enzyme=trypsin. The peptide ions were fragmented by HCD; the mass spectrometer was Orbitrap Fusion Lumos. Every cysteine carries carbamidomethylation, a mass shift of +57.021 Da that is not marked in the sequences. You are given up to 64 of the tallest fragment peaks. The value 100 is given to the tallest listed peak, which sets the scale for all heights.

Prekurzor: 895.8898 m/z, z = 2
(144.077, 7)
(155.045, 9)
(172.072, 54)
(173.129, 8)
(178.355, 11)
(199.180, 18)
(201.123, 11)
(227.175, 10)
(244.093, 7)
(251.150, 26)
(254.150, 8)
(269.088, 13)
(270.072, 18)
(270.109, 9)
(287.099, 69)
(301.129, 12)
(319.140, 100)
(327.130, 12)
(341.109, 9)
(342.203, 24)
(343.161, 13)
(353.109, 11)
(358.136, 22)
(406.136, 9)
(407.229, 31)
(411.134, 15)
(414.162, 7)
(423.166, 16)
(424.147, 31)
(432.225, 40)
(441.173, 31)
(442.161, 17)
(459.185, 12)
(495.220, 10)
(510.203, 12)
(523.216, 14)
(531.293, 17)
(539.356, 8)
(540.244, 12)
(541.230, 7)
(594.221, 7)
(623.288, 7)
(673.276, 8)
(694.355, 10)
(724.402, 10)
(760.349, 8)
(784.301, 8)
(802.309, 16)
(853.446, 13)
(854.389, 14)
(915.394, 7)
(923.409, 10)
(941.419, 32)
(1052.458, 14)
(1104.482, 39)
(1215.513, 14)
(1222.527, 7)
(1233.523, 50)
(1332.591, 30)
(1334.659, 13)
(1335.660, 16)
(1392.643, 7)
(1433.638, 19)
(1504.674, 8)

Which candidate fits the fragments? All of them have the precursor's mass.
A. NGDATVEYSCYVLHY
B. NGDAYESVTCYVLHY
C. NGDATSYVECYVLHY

A (NGDATVEYSCYVLHY). Matched b and y ions by option: 15 for A, 10 for B and 13 for C.

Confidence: very high, 99%
Peaks accounted for:
319.140: y2
432.225: y3
531.293: y4
694.355: y5
854.389: y6
941.419: y7
1104.482: y8
1233.523: y9
1332.591: y10
1433.638: y11
1504.674: y12
172.072: b2
287.099: b3
358.136: b4
459.185: b5
301.129: y2-H2O
923.409: y7-H2O
1215.513: y9-H2O
155.045: b2-NH3
269.088: b3-H2O
270.072: b3-NH3
341.109: b4-NH3
441.173: b5-H2O
442.161: b5-NH3
540.244: b6-H2O
541.230: b6-NH3
144.077: a2
173.129: int. TV-CO
201.123: int. TV
244.093: int. GDA
251.150: int. LH
411.134: int. YSC
510.203: int. SCYV